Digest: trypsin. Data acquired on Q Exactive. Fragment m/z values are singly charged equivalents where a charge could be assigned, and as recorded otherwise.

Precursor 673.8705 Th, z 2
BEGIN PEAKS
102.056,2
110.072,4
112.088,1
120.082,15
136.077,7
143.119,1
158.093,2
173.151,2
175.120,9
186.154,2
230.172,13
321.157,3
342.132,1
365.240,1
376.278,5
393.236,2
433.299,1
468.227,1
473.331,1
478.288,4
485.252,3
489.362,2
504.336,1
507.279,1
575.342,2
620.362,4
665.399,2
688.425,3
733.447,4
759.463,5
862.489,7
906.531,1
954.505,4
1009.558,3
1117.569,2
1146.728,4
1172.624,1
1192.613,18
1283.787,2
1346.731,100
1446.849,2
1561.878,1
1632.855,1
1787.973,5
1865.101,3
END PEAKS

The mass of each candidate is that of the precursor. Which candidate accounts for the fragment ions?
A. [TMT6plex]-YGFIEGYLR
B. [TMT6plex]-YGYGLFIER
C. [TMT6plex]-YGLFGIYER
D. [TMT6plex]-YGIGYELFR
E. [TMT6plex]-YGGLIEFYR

(E)
Counting the matched b and y ions gives 4 for A, 4 for B, 4 for C, 5 for D and 10 for E.

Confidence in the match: high
Ions assigned: 102.056 E immonium, 112.088 R-NH3 immonium, 120.082 F immonium, 136.077 Y immonium, 158.093 y1-NH3, 175.120 y1, 230.172 intact tag, 321.157 y2-NH3, 365.240 a1, 393.236 b1, 468.227 y3-NH3, 485.252 y3, 507.279 b3, 620.362 b4, 733.447 b5, 862.489 b6, 954.505 y8, 1009.558 b7, 1172.624 b8, 1346.731 precursor